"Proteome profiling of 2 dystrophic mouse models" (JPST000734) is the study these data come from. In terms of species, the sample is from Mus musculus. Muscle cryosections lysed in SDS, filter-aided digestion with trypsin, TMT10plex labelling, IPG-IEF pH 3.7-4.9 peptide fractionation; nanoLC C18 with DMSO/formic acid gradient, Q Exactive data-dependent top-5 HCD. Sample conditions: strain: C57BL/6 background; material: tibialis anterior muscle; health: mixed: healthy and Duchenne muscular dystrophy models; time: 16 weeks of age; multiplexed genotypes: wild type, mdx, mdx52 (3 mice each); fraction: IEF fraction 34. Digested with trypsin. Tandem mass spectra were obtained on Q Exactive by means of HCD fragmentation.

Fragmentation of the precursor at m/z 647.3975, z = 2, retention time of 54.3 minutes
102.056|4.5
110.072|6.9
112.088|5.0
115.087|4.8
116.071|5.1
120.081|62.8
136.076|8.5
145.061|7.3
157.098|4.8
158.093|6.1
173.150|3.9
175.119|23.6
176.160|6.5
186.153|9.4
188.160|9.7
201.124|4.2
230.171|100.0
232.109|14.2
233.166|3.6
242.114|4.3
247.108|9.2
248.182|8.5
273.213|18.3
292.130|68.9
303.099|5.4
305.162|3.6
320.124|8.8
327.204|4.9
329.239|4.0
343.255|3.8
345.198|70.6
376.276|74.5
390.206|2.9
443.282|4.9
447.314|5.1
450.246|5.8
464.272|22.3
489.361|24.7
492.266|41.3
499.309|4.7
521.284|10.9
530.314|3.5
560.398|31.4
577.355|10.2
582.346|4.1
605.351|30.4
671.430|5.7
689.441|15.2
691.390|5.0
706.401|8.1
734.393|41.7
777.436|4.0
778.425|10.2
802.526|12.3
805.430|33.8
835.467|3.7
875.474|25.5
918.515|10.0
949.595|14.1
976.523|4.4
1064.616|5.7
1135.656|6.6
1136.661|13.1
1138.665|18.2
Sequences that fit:
1) (tmt)-DFLEALK(tmt) (99%)
PTMs: a TMT 6/10/11-plex tag on the N-terminus and a TMT 6/10/11-plex tag on K7
Matched intensity: 61%
Bonds covered: 6 of 6
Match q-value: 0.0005
Protein: Ankyrin repeat and SOCS box protein 4 (Asb4, Q9WV71)
Residues: 20-26
Protein's organism: Mus musculus
Stretches of unproven order: none
Ions assigned:
m/z 230.17: whole tag
m/z 376.28: y_1+
m/z 345.20: b_1+
m/z 120.08: Imm-F
m/z 734.39: b_4+
m/z 492.27: b_2+
m/z 805.43: b_5+
m/z 560.40: y_3+
m/z 605.35: b_3+
m/z 489.36: y_2+
m/z 464.27: a_2+
m/z 689.44: y_4+
m/z 949.60: y_6+
m/z 802.53: y_5+
m/z 577.36: a_3+
m/z 918.52: b_6+
m/z 706.40: a_4+
m/z 671.43: y_4-H2O+
m/z 102.06: Imm-E
m/z 777.44: a_5+
m/z 390.21: FLE internal